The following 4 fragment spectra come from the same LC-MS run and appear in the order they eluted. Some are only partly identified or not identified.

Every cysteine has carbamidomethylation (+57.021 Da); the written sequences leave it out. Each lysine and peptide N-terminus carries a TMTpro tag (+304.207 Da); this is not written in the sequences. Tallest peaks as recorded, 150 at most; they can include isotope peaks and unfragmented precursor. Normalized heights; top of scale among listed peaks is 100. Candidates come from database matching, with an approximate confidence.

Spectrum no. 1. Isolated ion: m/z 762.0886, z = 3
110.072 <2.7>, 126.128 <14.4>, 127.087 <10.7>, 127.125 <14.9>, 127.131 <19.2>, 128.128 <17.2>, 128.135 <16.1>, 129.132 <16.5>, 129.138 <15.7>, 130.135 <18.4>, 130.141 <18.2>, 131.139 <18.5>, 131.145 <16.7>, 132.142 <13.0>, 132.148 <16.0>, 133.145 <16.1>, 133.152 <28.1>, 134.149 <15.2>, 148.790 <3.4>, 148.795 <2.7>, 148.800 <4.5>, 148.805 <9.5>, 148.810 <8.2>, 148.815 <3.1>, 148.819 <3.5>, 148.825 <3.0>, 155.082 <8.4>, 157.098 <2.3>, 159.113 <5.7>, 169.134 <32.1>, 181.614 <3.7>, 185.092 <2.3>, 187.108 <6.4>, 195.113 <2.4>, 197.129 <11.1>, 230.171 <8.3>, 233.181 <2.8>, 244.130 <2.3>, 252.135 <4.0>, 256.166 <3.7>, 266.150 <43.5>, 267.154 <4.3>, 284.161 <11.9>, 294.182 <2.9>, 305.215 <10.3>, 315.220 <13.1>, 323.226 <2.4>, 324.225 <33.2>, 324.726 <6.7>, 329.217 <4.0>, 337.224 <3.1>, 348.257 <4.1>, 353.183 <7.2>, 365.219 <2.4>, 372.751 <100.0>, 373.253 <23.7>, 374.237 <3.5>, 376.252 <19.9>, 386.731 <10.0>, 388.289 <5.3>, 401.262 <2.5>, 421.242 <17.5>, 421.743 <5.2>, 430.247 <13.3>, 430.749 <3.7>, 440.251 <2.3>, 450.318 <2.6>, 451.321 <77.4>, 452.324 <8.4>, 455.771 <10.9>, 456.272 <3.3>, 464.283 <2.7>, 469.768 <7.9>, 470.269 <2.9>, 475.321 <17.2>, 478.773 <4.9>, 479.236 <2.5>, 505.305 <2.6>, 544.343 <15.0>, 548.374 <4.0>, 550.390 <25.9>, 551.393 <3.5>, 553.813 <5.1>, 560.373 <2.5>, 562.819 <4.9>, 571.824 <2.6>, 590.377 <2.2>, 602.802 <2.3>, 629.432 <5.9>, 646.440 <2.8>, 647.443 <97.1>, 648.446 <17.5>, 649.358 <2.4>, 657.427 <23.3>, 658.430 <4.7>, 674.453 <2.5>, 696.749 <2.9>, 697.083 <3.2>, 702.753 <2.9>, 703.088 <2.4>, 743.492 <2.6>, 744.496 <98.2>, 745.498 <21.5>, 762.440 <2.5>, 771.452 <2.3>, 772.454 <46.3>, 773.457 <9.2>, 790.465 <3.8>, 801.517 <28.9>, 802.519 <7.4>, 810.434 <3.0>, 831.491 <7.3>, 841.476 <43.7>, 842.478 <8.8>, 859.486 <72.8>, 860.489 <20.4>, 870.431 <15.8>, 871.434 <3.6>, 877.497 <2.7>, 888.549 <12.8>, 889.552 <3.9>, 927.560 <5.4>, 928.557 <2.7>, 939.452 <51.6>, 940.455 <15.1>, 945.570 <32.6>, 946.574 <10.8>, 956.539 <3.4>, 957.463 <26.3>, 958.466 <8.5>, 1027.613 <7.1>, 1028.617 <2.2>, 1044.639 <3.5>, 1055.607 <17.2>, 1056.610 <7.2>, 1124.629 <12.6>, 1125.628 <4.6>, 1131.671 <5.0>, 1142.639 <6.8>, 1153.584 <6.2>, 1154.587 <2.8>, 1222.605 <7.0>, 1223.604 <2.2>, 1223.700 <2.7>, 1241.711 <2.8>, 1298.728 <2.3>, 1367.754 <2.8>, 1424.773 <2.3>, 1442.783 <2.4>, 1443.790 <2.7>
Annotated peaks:
451.32: y1
550.39: y2
647.44: y3
324.23: y3 2+
744.50: y4
372.75: y4 2+
801.52: y5
401.26: y5 2+
888.55: y6
945.57: y7
1044.64: y8
1131.67: y9
376.25: b1
475.32: b2
870.43: b5
957.46: b6
1153.58: b8
629.43: y3-H2O
927.56: y7-H2O
464.28: y7-H2O 2+
1027.61: y8-NH3
544.34: b3-H3PO4
657.43: b4-H3PO4
772.45: b5-H3PO4
859.49: b6-H3PO4
939.45: b6-H2O
956.54: b7-H3PO4
1055.61: b8-H3PO4
1142.64: b9-H3PO4
1222.61: b9-H2O
1241.71: b10-H3PO4
1298.73: b11-H3PO4
1442.78: b13-H3PO4
348.26: a1
127.09: internal GP-CO
155.08: internal GP
157.10: internal VG
159.11: internal VS-CO
169.13: internal PV-CO
185.09: internal SP
187.11: internal VS
195.11: internal PP
197.13: internal PV
244.13: internal SVG
252.14: internal GPP
266.15: internal SPV-H2O
284.16: internal SPV
294.18: internal PPV
440.25: internal PVSVG
305.22: intact tag
126.13: tag reporter
127.13: tag reporter
127.13: tag reporter
128.13: tag reporter
128.14: tag reporter
129.13: tag reporter
129.14: tag reporter
130.14: tag reporter
130.14: tag reporter
131.14: tag reporter
131.15: tag reporter
132.14: tag reporter
132.15: tag reporter
133.15: tag reporter
133.15: tag reporter
134.15: tag reporter
267.15: internal SPV-H2O M+1
324.73: y3 2+ M+1
373.25: y4 2+ M+1
452.32: y1 M+1
551.39: y2 M+1
648.45: y3 M+1
658.43: b4-H3PO4 M+1
745.50: y4 M+1
773.46: b5-H3PO4 M+1
802.52: y5 M+1
860.49: b6-H3PO4 M+1
871.43: b5 M+1
889.55: y6 M+1
928.56: y7-H2O M+1
940.46: b6-H2O M+1
946.57: y7 M+1
958.47: b6 M+1
1028.62: y8-NH3 M+1
1056.61: b8-H3PO4 M+1
1154.59: b8 M+1
1223.60: b9-H2O M+1
1443.79: b13-H3PO4 M+1
Candidate: AVS[Phospho]LDSPVSVGSGPPVK
Confidence: confident, 99%
Other possibilities: none close
Precursor error: +2.9 ppm
Matched intensity: 82%

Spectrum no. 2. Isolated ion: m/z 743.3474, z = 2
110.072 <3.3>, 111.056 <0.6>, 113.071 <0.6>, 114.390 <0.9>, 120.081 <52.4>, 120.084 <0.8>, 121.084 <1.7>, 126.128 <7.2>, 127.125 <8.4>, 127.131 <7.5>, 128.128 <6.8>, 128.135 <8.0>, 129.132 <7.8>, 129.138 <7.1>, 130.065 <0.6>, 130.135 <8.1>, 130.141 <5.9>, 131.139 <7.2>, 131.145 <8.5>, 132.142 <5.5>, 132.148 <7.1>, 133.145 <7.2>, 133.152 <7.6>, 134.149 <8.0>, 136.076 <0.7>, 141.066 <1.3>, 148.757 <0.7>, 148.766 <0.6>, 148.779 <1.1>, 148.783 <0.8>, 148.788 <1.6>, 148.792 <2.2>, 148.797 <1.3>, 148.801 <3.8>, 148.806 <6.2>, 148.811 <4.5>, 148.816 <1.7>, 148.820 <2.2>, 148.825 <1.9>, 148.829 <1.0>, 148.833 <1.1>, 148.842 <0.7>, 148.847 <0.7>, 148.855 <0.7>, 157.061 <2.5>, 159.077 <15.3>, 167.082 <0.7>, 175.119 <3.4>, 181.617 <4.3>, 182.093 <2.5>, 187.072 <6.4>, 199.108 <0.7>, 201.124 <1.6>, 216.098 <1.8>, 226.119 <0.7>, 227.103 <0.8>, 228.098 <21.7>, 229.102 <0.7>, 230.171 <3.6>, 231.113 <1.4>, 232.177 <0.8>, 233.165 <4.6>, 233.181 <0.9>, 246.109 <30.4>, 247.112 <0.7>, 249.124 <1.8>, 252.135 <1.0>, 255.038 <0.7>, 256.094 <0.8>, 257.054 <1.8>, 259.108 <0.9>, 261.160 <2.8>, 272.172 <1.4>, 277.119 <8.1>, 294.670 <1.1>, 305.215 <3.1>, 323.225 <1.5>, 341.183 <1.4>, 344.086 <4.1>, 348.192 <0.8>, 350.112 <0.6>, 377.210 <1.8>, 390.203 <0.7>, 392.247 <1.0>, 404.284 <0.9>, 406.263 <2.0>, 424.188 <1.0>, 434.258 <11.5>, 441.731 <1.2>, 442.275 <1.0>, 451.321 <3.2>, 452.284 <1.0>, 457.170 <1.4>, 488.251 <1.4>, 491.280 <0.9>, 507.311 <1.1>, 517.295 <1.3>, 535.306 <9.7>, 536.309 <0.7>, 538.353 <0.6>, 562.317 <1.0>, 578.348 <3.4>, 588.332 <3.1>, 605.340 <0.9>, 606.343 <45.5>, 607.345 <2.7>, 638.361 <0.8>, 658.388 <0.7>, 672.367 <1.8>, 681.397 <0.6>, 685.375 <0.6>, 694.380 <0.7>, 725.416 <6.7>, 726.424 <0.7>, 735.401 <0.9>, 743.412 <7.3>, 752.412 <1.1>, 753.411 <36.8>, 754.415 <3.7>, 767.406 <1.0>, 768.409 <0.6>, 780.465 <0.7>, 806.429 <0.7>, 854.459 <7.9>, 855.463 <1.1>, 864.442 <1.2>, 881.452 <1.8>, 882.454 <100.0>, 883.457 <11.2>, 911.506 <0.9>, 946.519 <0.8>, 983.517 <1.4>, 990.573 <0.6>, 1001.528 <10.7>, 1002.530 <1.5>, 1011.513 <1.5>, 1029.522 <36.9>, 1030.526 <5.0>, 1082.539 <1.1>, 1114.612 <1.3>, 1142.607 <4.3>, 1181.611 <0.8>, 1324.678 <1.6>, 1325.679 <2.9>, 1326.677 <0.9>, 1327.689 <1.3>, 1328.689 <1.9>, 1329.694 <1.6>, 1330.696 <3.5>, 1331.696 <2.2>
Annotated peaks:
257.05: y2
344.09: y3
457.17: y4
434.26: b1
535.31: b2
606.34: b3
753.41: b4
882.45: b5
1029.52: b6
1142.61: b7
159.08: y2-H3PO4
246.11: y3-H3PO4
517.30: b2-H2O
588.33: b3-H2O
735.40: b4-H2O
864.44: b5-H2O
1011.51: b6-H2O
406.26: a1
507.31: a2
578.35: a3
725.42: a4
854.46: a5
1001.53: a6
1114.61: a7
201.12: internal LS
233.17: internal FL-CO
249.12: internal FE-CO
255.04: internal SS[Phospho]
259.11: internal FE-H2O
261.16: internal FL
277.12: internal FE
348.19: internal FLS
390.20: internal EFL
424.19: internal FEF
120.08: imm F
305.22: intact tag
126.13: tag reporter
127.13: tag reporter
127.13: tag reporter
128.13: tag reporter
128.14: tag reporter
129.13: tag reporter
129.14: tag reporter
130.14: tag reporter
130.14: tag reporter
131.14: tag reporter
131.15: tag reporter
132.14: tag reporter
132.15: tag reporter
133.15: tag reporter
133.15: tag reporter
134.15: tag reporter
121.08: imm F M+1
247.11: y3-H3PO4 M+1
536.31: b2 M+1
607.35: b3 M+1
726.42: a4 M+1
754.42: b4 M+1
855.46: a5 M+1
883.46: b5 M+1
1002.53: a6 M+1
1030.53: b6 M+1
Candidate: ETAFEFLSS[Phospho]A
Confidence: fairly confident, 90%
Other possibilities: ETAFEFLS[Phospho]SA (doubtful, 5%)
Precursor error: +2.8 ppm
Matched intensity: 78%
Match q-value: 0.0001

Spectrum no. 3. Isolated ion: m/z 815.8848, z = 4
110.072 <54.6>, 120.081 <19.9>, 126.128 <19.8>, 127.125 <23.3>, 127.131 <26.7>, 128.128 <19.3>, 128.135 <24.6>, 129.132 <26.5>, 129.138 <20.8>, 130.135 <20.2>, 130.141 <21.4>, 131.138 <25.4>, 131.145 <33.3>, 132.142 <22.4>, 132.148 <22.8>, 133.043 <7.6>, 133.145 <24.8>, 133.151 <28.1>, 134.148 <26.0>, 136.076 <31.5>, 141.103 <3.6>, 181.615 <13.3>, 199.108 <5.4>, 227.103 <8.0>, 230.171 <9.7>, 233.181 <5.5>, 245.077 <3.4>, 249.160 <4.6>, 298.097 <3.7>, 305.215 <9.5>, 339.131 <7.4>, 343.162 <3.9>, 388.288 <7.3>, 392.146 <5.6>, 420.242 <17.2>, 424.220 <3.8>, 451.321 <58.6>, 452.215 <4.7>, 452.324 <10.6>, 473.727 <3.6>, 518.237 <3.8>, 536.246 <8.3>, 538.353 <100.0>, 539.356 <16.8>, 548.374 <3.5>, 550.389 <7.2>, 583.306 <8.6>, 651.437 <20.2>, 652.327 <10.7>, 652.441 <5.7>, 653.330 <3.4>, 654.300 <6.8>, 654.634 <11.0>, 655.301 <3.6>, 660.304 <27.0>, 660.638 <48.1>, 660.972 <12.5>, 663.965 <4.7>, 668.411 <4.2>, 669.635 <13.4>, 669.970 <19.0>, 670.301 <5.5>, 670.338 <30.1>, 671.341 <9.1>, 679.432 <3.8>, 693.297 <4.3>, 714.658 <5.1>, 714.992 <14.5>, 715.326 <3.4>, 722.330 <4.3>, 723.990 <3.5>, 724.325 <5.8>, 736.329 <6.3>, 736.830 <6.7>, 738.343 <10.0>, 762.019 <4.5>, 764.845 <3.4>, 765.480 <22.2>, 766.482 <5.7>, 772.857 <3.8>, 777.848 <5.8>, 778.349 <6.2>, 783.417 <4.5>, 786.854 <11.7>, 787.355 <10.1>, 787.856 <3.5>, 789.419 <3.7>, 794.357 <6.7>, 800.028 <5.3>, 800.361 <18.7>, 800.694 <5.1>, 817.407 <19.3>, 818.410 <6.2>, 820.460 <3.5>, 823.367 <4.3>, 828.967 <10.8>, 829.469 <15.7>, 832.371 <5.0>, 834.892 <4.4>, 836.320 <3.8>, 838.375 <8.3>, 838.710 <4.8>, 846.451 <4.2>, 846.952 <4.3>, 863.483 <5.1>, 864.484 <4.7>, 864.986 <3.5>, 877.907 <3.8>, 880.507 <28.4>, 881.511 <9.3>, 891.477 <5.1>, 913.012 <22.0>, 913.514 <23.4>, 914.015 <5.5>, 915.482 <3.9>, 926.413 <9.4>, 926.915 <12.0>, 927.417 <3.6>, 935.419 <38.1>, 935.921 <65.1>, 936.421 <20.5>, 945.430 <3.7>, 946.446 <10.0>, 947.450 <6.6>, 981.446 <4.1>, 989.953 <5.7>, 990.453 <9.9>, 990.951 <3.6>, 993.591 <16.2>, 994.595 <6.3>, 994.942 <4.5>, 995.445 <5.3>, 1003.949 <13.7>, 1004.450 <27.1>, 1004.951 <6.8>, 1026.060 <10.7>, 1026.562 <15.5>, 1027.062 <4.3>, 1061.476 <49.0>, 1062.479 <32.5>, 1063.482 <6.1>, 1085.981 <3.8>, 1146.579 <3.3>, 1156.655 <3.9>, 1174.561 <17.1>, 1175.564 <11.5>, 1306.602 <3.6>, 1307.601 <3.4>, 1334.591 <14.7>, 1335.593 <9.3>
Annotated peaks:
451.32: y1
538.35: y2
651.44: y3
765.48: y4
880.51: y5
993.59: y6
1156.66: y7
420.24: b1
583.31: b2
670.34: b3
946.45: b5
1061.48: b6
1174.56: b7
1334.59: b8
736.33: b9 2+
786.85: b10 2+
863.48: y5-NH3
846.45: y12-H3PO4 2+
652.33: b3-H2O
777.85: b10-H2O 2+
877.91: b12-H3PO4 2+
935.42: b13-H3PO4 2+
1003.95: b14-H3PO4 2+
1306.60: a8
245.08: internal ED
298.10: internal CH
343.16: internal LDN
392.15: internal FED
110.07: imm H
120.08: imm F
133.04: imm C(cam)
136.08: imm Y
305.22: intact tag
126.13: tag reporter
127.13: tag reporter
127.13: tag reporter
128.13: tag reporter
128.14: tag reporter
129.13: tag reporter
129.14: tag reporter
130.14: tag reporter
130.14: tag reporter
131.14: tag reporter
131.15: tag reporter
132.14: tag reporter
132.15: tag reporter
133.15: tag reporter
133.15: tag reporter
134.15: tag reporter
452.32: y1 M+1
539.36: y2 M+1
652.44: y3 M+1
653.33: b3-H2O M+1
671.34: b3 M+1
736.83: b9 2+ M+1
766.48: y4 M+1
778.35: b10-H2O 2+ M+1
787.36: b10 2+ M+1
787.86: b10 2+ M+2
846.95: y12-H3PO4 2+ M+1
864.48: y5-NH3 M+1
881.51: y5 M+1
935.92: b13-H3PO4 2+ M+1
936.42: b13-H3PO4 2+ M+2
947.45: b5 M+1
994.60: y6 M+1
1004.45: b14-H3PO4 2+ M+1
1004.95: b14-H3PO4 2+ M+2
1062.48: b6 M+1
1063.48: b6 M+2
1175.56: b7 M+1
1307.60: a8 M+1
1335.59: b8 M+1
Candidate: DYSFEDLCHTIS[Phospho]DHYLDNLSK
Confidence: leaning, 80%
Other possibilities: DYSFEDLCHT[Phospho]ISDHYLDNLSK (doubtful, 15%)

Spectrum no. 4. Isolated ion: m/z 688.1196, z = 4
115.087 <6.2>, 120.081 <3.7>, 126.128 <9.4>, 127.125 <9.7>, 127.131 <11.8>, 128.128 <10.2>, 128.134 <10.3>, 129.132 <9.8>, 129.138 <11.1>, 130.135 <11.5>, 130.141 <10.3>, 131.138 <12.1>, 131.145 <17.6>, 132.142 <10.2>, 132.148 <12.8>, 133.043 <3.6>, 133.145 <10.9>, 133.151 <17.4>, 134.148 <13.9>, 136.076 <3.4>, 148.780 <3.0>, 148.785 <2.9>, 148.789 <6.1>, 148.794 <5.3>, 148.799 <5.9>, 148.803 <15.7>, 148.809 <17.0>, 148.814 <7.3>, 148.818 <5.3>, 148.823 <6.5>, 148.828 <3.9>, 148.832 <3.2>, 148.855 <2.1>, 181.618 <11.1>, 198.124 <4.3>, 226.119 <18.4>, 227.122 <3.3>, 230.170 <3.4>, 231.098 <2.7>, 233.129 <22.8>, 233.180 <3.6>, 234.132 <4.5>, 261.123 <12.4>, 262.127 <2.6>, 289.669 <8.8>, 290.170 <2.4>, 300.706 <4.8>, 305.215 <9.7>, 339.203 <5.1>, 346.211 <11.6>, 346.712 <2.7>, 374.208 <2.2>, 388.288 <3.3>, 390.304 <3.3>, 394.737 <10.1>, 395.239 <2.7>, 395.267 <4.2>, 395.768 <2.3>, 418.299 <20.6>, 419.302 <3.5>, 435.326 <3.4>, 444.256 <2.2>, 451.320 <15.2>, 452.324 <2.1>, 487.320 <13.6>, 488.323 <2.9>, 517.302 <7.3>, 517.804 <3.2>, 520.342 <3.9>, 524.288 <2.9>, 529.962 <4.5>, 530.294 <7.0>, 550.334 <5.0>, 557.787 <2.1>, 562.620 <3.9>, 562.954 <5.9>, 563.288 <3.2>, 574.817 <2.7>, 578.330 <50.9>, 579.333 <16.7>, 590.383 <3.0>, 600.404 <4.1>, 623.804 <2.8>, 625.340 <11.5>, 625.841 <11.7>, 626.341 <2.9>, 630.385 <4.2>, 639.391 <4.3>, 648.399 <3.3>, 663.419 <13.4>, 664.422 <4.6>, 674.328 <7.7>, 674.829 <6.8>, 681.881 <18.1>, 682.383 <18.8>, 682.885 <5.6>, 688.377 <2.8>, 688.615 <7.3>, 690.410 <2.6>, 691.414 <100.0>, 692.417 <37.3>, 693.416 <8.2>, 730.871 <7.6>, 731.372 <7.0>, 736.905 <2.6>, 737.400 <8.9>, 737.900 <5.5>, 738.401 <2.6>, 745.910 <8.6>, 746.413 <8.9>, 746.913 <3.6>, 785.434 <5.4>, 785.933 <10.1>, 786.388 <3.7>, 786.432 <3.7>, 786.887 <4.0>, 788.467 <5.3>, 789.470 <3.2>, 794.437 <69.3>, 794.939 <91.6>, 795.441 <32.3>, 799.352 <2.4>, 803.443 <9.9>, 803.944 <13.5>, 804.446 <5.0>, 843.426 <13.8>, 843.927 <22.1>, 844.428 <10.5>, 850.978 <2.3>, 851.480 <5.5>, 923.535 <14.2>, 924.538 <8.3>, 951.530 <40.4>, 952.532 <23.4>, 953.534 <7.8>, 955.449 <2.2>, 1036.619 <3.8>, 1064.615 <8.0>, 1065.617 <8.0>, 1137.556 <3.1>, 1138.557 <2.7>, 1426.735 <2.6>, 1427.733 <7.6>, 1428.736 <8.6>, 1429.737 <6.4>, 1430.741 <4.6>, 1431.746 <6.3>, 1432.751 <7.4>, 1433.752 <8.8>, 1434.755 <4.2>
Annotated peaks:
451.32: y1
444.26: y4 2+
623.80: y7 2+
674.33: y8 2+
730.87: y9 2+
843.43: y11 2+
562.62: y11 3+
418.30: b1
578.33: b2
691.41: b3
788.47: b4
951.53: b5
1064.62: b6
520.34: y2-H3PO4
395.27: y4-H3PO4 2+
517.30: y6-H3PO4 2+
574.82: y7-H3PO4 2+
625.34: y8-H3PO4 2+
681.88: y9-H3PO4 2+
745.91: y10-H3PO4 2+
786.39: y10-NH3 2+
794.44: y11-H3PO4 2+
850.98: y12-H3PO4 2+
390.30: a1
550.33: a2
663.42: a3
923.54: a5
1036.62: a6
198.12: internal PQ-CO
226.12: internal PQ
233.13: internal PY-CO
261.12: internal PY
339.20: internal IPQ
374.21: internal LPY
133.04: imm C(cam)
136.08: imm Y
305.22: intact tag
126.13: tag reporter
127.13: tag reporter
127.13: tag reporter
128.13: tag reporter
128.13: tag reporter
129.13: tag reporter
129.14: tag reporter
130.14: tag reporter
130.14: tag reporter
131.14: tag reporter
131.15: tag reporter
132.14: tag reporter
132.15: tag reporter
133.15: tag reporter
133.15: tag reporter
134.15: tag reporter
227.12: internal PQ M+1
234.13: internal PY-CO M+1
262.13: internal PY M+1
395.77: y4-H3PO4 2+ M+1
419.30: b1 M+1
452.32: y1 M+1
517.80: y6-H3PO4 2+ M+1
562.95: y11 3+ M+1
563.29: y11 3+ M+2
579.33: b2 M+1
625.84: y8-H3PO4 2+ M+1
626.34: y8-H3PO4 2+ M+2
664.42: a3 M+1
674.83: y8 2+ M+1
682.38: y9-H3PO4 2+ M+1
682.89: y9-H3PO4 2+ M+2
692.42: b3 M+1
693.42: b3 M+2
731.37: y9 2+ M+1
746.41: y10-H3PO4 2+ M+1
746.91: y10-H3PO4 2+ M+2
786.89: y10-NH3 2+ M+1
789.47: b4 M+1
794.94: y11-H3PO4 2+ M+1
795.44: y11-H3PO4 2+ M+2
843.93: y11 2+ M+1
844.43: y11 2+ M+2
924.54: a5 M+1
952.53: b5 M+1
953.53: b5 M+2
1065.62: b6 M+1
Candidate: LCLPYIPQLTDEDRLS[Phospho]K
Confidence: confident, 99%
Other possibilities: none close
Precursor error: +2.7 ppm
Matched intensity: 75%
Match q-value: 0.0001

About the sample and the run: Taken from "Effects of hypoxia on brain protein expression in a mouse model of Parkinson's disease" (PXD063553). In terms of species, the sample is from Mus musculus. Recorded for this sample: strain: C57BL/6J; material: substantia nigra; extract: phosphopeptide enrichment (Fe-NTA); method: TMTpro multiplex, Orbitrap LC-MS/MS; mixed conditions: alpha-synuclein monomer or preformed fibril injection, normoxia (21% oxygen) or hypoxia (11% oxygen). Digestion of the proteins employed trypsin. How were the ions fragmented? By HCD.